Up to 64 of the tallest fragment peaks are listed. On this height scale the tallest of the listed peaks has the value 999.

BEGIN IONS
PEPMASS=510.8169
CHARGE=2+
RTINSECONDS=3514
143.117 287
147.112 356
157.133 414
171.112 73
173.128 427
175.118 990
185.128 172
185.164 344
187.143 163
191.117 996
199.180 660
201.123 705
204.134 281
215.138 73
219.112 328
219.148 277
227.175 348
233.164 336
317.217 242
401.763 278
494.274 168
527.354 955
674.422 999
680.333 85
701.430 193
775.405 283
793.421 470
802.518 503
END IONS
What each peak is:
147.112  y1 +K
204.134  y2 +G
317.217  y3 +L
527.354  y5 +PL
674.422  y6 +F
802.518  y7 +K
401.763  y7^2
219.112  b2 +AF
494.274  b4 +KF
191.117  a2
143.117  LG-28 internal
171.112  LG internal
199.180  LL-28 internal
227.175  LL internal
Candidate sequences:
* AFKFPLLGK (confident, 99%)
Mods: none | Molecular formula: C52H81N11O10 | Mass error: +2.4 ppm | Intensity explained: 57% | Neutral mass: 1019.619 Da | Order not fixed by the main ion series: A1-F2, P5-L6

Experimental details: Ancient dental calculus from individuals of the western Eurasian steppe, from the Eneolithic to the Late Bronze Age, was analysed by shotgun palaeoproteomics. The aim was to detect dietary milk proteins and their animal source, and to test whether dairying began at the start of the Early Bronze Age. Each run is one individual's calculus extract. Sample details: organism: Homo sapiens; material: dental calculus (ancient). Peptides were produced with trypsin as the protease. Instrument | Q Exactive HF.